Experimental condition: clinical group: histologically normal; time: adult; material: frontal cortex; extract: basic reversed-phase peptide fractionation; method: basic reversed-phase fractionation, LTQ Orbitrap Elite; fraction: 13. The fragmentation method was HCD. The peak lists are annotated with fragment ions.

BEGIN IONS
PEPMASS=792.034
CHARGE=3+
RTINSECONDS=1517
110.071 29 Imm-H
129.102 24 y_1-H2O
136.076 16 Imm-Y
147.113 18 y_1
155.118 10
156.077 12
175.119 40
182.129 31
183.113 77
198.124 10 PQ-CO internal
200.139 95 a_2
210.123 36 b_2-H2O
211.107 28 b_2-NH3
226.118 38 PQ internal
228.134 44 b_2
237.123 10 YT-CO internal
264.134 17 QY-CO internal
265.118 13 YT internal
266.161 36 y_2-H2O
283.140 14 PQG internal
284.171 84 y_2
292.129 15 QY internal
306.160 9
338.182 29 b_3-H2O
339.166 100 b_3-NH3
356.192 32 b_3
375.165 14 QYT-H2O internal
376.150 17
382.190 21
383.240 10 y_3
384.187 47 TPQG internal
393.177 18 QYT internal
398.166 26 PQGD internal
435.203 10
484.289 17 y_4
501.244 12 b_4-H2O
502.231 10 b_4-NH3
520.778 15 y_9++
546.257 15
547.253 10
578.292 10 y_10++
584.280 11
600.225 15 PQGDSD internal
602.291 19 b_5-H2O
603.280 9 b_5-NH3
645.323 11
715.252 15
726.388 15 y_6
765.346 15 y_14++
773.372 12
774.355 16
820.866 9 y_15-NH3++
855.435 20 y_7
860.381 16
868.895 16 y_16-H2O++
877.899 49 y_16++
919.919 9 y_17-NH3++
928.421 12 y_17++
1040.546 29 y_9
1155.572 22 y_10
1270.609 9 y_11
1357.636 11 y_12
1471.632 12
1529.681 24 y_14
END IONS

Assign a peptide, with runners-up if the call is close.
QVQYTPQGDSDN(deam)GKENQTVHK, probability 99%

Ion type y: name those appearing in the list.
y1, y2, y3, y4, y6, y7, y9, y10, y11, y12, y14, y16 and y17.